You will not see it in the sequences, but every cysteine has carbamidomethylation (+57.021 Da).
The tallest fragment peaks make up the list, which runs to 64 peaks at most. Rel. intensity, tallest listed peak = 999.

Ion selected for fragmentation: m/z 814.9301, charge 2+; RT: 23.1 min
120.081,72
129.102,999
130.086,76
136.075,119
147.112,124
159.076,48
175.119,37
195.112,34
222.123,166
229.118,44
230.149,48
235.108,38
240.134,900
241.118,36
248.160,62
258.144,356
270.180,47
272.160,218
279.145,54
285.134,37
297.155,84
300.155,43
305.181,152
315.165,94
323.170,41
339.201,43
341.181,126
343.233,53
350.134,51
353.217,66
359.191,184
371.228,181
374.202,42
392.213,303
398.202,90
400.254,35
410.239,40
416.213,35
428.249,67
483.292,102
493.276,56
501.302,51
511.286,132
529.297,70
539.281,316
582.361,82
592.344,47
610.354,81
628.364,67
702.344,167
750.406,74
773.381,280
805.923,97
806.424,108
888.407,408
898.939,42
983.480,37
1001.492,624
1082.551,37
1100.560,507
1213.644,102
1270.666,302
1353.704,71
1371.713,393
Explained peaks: F immonium (120.081); y1-H2O (129.102); y1-NH3 (130.086); Y immonium (136.075); y1 (147.112); int. TG (159.076); int. ID (229.118); a2 (230.149); int. AY (235.108); b2-H2O (240.134); b2-NH3 (241.118); y2 (248.160); b2 (258.144); int. GLV (270.180); int. TGL (272.160); int. IDA (300.155); y3 (305.181); b3-H2O (341.181); int. DAY (350.134); b3 (359.191); b7++ (371.228); y4-H2O (374.202); y4 (392.213); b4-H2O (398.202); int. KTGL (400.254); b4 (416.213); a5 (501.302); b5-H2O (511.286); b5 (529.297); y5 (539.281); b6-H2O (610.354); b6 (628.364); y6 (702.344); y14++ (750.406); y7 (773.381); precursor-H2O++ (805.923); precursor-H2O++ 13C (806.424); y8 (888.407); y9-H2O (983.480); y9 (1001.492); y10-H2O (1082.551); y10 (1100.560); y11 (1213.644); y12 (1270.666); y13-H2O (1353.704); y13 (1371.713)
Proposed peptide: EKTGLVIDAYFSGTK
Estimated confidence: 99%
Calculated mass: 1627.8457 Da | Mass error: -0.1 ppm | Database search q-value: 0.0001 | Species: Coprothermobacter proteolyticus | Observed mass: 1627.846 Da | Order taken from the database: none

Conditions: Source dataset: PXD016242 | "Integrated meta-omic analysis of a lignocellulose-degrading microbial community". Experimental condition: organism: SEM1b microbial consortium (Ruminiclostridium thermocellum, Coprothermobacter proteolyticus, Methanothermobacter thermautotrophicus and others); material: cells from culture; medium: spruce cellulose medium; time: 18 h. The sample was digested using trypsin. The spectra come from Q Exactive, and fragmentation was by HCD.